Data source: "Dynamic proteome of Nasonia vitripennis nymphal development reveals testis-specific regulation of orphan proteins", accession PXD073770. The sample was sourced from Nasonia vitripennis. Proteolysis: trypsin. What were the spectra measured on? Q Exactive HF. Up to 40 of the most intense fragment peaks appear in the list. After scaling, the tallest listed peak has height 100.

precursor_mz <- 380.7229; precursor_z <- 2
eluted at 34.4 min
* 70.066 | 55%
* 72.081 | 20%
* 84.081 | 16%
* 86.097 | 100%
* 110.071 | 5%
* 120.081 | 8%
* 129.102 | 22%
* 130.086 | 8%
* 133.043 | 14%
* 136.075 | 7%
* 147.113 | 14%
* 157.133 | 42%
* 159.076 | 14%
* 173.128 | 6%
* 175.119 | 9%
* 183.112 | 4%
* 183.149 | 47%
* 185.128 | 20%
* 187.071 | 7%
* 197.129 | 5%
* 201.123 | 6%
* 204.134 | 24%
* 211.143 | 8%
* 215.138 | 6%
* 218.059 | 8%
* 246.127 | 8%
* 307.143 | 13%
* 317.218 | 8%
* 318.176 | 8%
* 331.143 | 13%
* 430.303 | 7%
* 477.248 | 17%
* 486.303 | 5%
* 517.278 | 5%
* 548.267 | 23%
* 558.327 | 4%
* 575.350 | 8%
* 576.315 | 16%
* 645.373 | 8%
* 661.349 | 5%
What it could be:
  C[Carbamidomethyl]GIIIGK (confidence 0.90)
Modifications: carbamidomethylation on C1; Mass error: -0.1 ppm; Explained intensity: 38%; Bonds covered: 5 of 6; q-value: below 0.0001; Precursor neutral mass: 759.431 Da; Residues the ladder does not order: C1-G2
Marked peaks:
* 70.066 | 55% [unknown]
* 72.081 | 20% [unknown]
* 84.081 | 16% [Imm-K-NH3]
* 86.097 | 100% [Imm-L/I]
* 110.071 | 5% [unknown]
* 120.081 | 8% [unknown]
* 129.102 | 22% [y1-H2O]
* 130.086 | 8% [y1-NH3]
* 133.043 | 14% [a1]
* 136.075 | 7% [unknown]
* 147.113 | 14% [y1]
* 157.133 | 42% [unknown]
* 159.076 | 14% [unknown]
* 173.128 | 6% [unknown]
* 175.119 | 9% [unknown]
* 183.112 | 4% [unknown]
* 183.149 | 47% [unknown]
* 185.128 | 20% [unknown]
* 187.071 | 7% [unknown]
* 197.129 | 5% [unknown]
* 201.123 | 6% [unknown]
* 204.134 | 24% [y2]
* 211.143 | 8% [unknown]
* 215.138 | 6% [unknown]
* 218.059 | 8% [b2]
* 246.127 | 8% [unknown]
* 307.143 | 13% [unknown]
* 317.218 | 8% [y3]
* 318.176 | 8% [unknown]
* 331.143 | 13% [b3]
* 430.303 | 7% [y4]
* 477.248 | 17% [unknown]
* 486.303 | 5% [unknown]
* 517.278 | 5% [unknown]
* 548.267 | 23% [unknown]
* 558.327 | 4% [unknown]
* 575.350 | 8% [unknown]
* 576.315 | 16% [unknown]
* 645.373 | 8% [unknown]
* 661.349 | 5% [unknown]